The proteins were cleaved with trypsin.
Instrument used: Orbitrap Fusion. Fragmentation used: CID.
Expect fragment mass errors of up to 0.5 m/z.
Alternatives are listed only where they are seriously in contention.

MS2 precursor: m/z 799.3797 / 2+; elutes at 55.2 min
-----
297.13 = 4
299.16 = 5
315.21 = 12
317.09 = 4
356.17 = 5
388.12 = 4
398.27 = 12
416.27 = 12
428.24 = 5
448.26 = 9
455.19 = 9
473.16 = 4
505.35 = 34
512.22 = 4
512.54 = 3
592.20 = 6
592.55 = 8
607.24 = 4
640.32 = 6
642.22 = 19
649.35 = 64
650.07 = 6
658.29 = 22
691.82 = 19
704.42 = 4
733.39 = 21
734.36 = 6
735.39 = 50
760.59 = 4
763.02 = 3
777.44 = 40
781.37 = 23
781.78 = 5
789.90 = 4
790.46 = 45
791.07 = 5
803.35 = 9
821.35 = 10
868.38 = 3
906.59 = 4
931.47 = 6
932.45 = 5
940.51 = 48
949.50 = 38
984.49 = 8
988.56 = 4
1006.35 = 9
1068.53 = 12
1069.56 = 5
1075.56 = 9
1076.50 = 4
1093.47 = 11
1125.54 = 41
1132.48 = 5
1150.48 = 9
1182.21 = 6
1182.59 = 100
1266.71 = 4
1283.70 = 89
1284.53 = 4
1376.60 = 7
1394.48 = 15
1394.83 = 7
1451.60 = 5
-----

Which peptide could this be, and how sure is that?
  SGAVTGGQYQGSGPFGK - 99%

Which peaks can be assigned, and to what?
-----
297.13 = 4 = b4-H2O
299.16 = 5 = ?
315.21 = 12 = b4
317.09 = 4 = ?
356.17 = 5 = ?
388.12 = 4 = ?
398.27 = 12 = b5-H2O
416.27 = 12 = b5
428.24 = 5 = ?
448.26 = 9 = y4
455.19 = 9 = b6-H2O
473.16 = 4 = b6
505.35 = 34 = y5
512.22 = 4 = b7-H2O
512.54 = 3 = ?
592.20 = 6 = ?
592.55 = 8 = ?
607.24 = 4 = ?
640.32 = 6 = b8-H2O
642.22 = 19 = y13^2
649.35 = 64 = y7
650.07 = 6 = ?
658.29 = 22 = b8
691.82 = 19 = y14^2
704.42 = 4 = ?
733.39 = 21 = ?
734.36 = 6 = ?
735.39 = 50 = ?
760.59 = 4 = ?
763.02 = 3 = ?
777.44 = 40 = y8
781.37 = 23 = ?
781.78 = 5 = ?
789.90 = 4 = ?
790.46 = 45 = parent-H2O^2
791.07 = 5 = ?
803.35 = 9 = b9-H2O
821.35 = 10 = b9
868.38 = 3 = ?
906.59 = 4 = ?
931.47 = 6 = b10-H2O
932.45 = 5 = ?
940.51 = 48 = y9
949.50 = 38 = b10
984.49 = 8 = ?
988.56 = 4 = b11-H2O
1006.35 = 9 = b11
1068.53 = 12 = y10
1069.56 = 5 = y10 isotope
1075.56 = 9 = b12-H2O
1076.50 = 4 = ?
1093.47 = 11 = b12
1125.54 = 41 = y11
1132.48 = 5 = b13-H2O
1150.48 = 9 = b13
1182.21 = 6 = ?
1182.59 = 100 = y12
1266.71 = 4 = ?
1283.70 = 89 = y13
1284.53 = 4 = y13 isotope
1376.60 = 7 = b15-H2O
1394.48 = 15 = ?
1394.83 = 7 = ?
1451.60 = 5 = b16
-----

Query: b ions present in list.
b4, b5, b6, b8, b9, b10, b11, b12, b13 and b16.

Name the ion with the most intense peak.
Ion y12 is the peak at m/z 1182.59: the last 12 residues (GGQYQGSGPFGK), charge 1+.

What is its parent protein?
Peptidase C1A papain C-terminal domain-containing protein (AB1Y20_006250, A0AB34J3G5), residues 171 to 187.